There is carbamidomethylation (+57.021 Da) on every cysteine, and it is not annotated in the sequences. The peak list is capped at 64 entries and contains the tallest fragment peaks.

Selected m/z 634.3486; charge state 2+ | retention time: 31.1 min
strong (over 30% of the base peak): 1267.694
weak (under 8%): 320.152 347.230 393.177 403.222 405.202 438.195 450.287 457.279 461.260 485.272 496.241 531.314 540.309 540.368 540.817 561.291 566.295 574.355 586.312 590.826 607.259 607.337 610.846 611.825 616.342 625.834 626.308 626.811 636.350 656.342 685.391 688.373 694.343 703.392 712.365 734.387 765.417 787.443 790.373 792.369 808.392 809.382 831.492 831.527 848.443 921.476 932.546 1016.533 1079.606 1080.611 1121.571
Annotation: 1267.694: parent, 1121.571: b10, 932.546: y8, 540.309: y9 2+, 921.476: b8, 703.392: y6, 831.492: y7, 694.343: b6, 808.392: b7, 625.834: parent-NH3 2+, 574.355: y5, 590.826: y10 2+, 347.230: y3, 485.272: internal KENI, 1016.533: b9-H2O, 561.291: b10 2+, 685.391: y6-H2O, 1079.606: y9, 790.373: b7-H2O
Candidate peptides:
#1 STFTKENILSK | 0.99
Modified residues: none
Calculated mass: 1266.6820 Da
Bond coverage: 9 of 10
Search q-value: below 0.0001
From protein: Dihydroorotase (BKM63_13205, A0A1J7BS00)
Position in protein: 379-389
Neutral mass: 1266.683 Da
Order not shown by the fragments: L9-S10

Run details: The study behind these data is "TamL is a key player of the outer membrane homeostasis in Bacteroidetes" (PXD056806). The sample derives from Flavobacterium johnsoniae. Experimental condition: medium: CYE medium. Protease used: trypsin. Measured on timsTOF Pro.